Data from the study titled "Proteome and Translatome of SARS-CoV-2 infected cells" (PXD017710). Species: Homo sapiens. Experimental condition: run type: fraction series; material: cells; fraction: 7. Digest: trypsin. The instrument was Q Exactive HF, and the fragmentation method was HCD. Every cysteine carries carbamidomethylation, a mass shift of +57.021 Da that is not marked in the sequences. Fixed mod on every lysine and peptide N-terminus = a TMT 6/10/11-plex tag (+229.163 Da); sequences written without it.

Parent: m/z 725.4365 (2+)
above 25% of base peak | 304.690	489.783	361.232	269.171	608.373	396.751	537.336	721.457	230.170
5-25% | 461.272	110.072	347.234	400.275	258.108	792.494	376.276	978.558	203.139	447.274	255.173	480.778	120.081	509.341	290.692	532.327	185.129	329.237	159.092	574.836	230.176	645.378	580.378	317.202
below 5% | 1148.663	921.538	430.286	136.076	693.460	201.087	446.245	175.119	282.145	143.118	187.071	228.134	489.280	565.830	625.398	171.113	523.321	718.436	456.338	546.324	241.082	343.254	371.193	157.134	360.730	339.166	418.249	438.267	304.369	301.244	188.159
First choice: VAHALAEGLGVIA (0.99)
Modified residues: only the fixed ones; Chemical formula: C63[13C]4H113N16[15N]O18; Error: +2.1 ppm; Explained intensity: 55%; Protein's organism: Homo sapiens; Precursor neutral mass: 1448.858 Da; Termini: one end was not made by the enzyme
Peak assignments: b8^2 at 489.783, b4 at 608.373, b6^2 at 396.751, b3 at 537.336, b5 at 721.457, whole tag at 230.170, b7^2 at 461.272, imm. H at 110.072, b2 at 400.275, internal AEG at 258.108, b6 at 792.494, b8 at 978.558, y2 at 203.139, b8-H2O^2 at 480.778, a3 at 509.341, y2-H2O at 185.129, b1 at 329.237, b10^2 at 574.836, a4 at 580.378, b10 at 1148.663, b7 at 921.538, a5 at 693.460, internal AE at 201.087, internal GL-CO at 143.118, internal EG at 187.071, internal GLG at 228.134, b10-H2O^2 at 565.830, internal GL at 171.113, b9^2 at 546.324, internal LAEG at 371.193, a1 at 301.244